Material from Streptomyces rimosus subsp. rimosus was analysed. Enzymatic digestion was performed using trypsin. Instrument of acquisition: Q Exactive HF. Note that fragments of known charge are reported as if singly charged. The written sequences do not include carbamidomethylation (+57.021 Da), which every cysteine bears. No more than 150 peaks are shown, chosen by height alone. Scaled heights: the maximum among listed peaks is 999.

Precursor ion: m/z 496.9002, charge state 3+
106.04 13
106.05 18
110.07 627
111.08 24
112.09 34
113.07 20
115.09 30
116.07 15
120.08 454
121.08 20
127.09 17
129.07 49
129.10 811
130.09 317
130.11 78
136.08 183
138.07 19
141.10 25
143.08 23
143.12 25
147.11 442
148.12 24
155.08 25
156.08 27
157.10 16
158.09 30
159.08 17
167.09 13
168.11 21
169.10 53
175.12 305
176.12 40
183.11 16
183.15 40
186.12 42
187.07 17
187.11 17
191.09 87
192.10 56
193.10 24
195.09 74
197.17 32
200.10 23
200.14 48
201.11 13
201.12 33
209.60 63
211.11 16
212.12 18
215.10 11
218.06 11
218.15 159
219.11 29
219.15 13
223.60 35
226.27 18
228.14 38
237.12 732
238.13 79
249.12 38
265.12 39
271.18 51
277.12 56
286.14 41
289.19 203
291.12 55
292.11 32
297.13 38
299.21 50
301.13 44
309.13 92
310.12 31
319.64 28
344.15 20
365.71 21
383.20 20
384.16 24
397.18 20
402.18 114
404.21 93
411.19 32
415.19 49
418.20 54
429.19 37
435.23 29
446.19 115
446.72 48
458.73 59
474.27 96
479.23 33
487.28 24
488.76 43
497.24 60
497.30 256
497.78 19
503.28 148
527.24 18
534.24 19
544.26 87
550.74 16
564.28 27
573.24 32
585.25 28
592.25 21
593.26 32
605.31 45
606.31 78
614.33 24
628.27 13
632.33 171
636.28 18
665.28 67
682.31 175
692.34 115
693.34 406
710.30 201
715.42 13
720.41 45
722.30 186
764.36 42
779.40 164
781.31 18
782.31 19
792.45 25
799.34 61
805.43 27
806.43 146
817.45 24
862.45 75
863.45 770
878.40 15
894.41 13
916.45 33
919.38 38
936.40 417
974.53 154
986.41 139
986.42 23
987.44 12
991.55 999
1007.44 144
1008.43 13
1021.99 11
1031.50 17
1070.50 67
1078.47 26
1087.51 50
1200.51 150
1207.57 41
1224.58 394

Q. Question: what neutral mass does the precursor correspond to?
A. A neutral mass of 1487.679 Da follows from (m/z − 1.00728) × 3.

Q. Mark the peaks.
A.
  147.11 y1+ +K
  218.15 y2+ +A
  289.19 y3+ +A
  404.21 y4+ +D
  503.28 y5+ +V
  632.33 y6+ +E
  779.40 y7+ +F
  916.45 y8+ +H
  458.73 y8++
  1087.51 y10+ +GN
  544.26 y10++
  1224.58 y11+ +H
  265.12 b2+ +TY
  402.18 b3+ +H
  573.24 b5+ +GN
  710.30 b6+ +H
  429.19 b7++ +F
  986.41 b8+ +E
  1200.51 b10+ +VD
  636.28 b11++ +A
  129.10 y1-H2O+
  130.09 y1-NH3+
  200.14 y2-H2O+
  201.12 y2-NH3+
  271.18 y3-H2O+
  1070.50 y10-NH3+
  384.16 b3-H2O+
  534.24 b9-H2O++
  592.25 b10-NH3++
  237.12 a2+
  682.31 a6+
  115.09 internal AA-CO
  143.08 internal AA
  159.08 internal DA-CO
  167.09 internal HG-CO
  187.07 internal DA
  187.11 internal VD-CO
  195.09 internal HG
  215.10 internal VD
  249.12 internal FE-CO
  277.12 internal FE
  286.14 internal VDA
  301.13 internal YH
  309.13 internal HGN
  344.15 internal EVD
  446.19 internal HGNH
  110.07 immonium H
  120.08 immonium F
  136.08 immonium Y
  111.08 immonium H 13C
  121.08 immonium F 13C
  130.11 y1-H2O+ 13C
  148.12 y1+ 13C
  219.15 y2+ 13C
  238.13 a2+ 13C

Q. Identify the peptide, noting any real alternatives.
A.
1. TYHGNHFEVDAAK | 0.99